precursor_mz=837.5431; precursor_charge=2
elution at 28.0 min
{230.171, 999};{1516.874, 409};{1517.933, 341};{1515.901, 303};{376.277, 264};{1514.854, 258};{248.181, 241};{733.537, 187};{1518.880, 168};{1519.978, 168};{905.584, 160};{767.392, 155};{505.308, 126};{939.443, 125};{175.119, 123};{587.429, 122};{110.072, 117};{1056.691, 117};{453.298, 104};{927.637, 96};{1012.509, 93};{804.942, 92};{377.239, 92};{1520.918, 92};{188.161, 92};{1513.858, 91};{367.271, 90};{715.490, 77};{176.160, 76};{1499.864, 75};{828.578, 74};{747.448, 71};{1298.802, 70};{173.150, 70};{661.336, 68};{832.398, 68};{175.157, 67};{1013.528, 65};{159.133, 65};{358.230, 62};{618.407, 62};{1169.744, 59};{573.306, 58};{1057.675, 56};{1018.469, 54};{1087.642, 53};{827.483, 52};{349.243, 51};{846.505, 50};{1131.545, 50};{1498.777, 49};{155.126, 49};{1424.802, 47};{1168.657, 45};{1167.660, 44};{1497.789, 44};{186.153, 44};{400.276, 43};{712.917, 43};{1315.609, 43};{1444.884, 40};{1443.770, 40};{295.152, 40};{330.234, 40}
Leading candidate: [TMT6plex]-K[TMT6plex]QLVEIEK[TMT6plex]
Certainty: 0.99
PTMs: a TMT 6/10/11-plex tag on the N-terminus, a TMT 6/10/11-plex tag on K1 and a TMT 6/10/11-plex tag on K8
Formula: C68[13C]12H139N14[15N]3O20
Precursor error: +1.2 ppm
Share of listed intensity explained: 31%
Measured neutral mass: 1673.072 Da
Annotated peaks:
- 230.171: whole tag
- 376.277: y1
- 505.308: y2
- 587.429: b1
- 1056.691: b5
- 927.637: b4
- 715.490: b2
- 828.578: b3
- 747.448: y4
- 1298.802: b7
- 618.407: y3
- 1169.744: b6
- 1087.642: y7
- 846.505: y5

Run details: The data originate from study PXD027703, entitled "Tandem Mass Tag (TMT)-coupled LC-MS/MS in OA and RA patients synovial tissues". Species sampled: Homo sapiens. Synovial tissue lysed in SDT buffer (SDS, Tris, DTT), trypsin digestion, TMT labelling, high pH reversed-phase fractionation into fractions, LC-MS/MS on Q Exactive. Sample details: run type: fraction series; material: synovial tissue; mixed groups: rheumatoid arthritis pools and osteoarthritis pools; extract: high pH reversed-phase peptide fraction. Protease: trypsin. Note that the data were acquired on Q Exactive with HCD fragmentation.